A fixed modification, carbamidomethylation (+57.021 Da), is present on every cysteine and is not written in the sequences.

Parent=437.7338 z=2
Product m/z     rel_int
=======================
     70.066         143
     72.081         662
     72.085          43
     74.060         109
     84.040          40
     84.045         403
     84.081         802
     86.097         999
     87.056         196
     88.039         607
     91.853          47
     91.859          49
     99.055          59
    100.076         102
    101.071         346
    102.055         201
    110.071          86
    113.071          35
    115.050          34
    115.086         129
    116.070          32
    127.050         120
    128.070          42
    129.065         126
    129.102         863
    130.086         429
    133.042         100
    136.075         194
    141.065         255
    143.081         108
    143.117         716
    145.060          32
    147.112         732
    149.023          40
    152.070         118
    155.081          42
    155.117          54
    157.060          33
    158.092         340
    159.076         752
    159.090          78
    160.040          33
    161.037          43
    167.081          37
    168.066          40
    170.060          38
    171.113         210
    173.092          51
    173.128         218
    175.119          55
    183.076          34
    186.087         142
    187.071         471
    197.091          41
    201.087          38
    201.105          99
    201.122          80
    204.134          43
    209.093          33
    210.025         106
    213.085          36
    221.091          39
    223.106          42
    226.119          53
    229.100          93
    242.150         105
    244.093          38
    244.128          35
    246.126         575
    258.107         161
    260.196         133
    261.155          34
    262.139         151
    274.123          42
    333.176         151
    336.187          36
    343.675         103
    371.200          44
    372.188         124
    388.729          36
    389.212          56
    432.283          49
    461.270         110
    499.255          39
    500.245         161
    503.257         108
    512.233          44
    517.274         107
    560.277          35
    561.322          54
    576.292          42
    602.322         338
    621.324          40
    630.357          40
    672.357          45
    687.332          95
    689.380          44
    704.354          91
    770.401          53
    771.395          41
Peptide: NAQETALK (85%); or something unlisted (15%)
Share of listed intensity explained: 38%
Backbone bonds with an ion: 5 of 7
From protein: Enhancer of translation termination 1 (ETT1, Q08421)
Organism: Saccharomyces cerevisiae
Precursor neutral mass: 873.453 Da
Order taken from the database: N1-A2, T5-A6
Explained peaks: y1 147.112, y2 260.196, y4 432.283, y5 561.322, y6 689.380, b2 186.087, y1-H2O 129.102, y1-NH3 130.086, y6-NH3 672.357, y6-H2O²⁺ 336.187, a1 87.056, a2 158.092, imm. T 74.060, imm. E-H2O 84.045, imm. K-NH3 84.081, imm. L/I 86.097, imm. Q 101.071, imm. E 102.055

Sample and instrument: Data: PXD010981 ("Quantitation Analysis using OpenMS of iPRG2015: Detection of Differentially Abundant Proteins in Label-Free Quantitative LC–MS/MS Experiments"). In terms of species, the sample is from Saccharomyces cerevisiae. Proteins were proteolysed with trypsin. Spectra were recorded on Q Exactive using HCD fragmentation.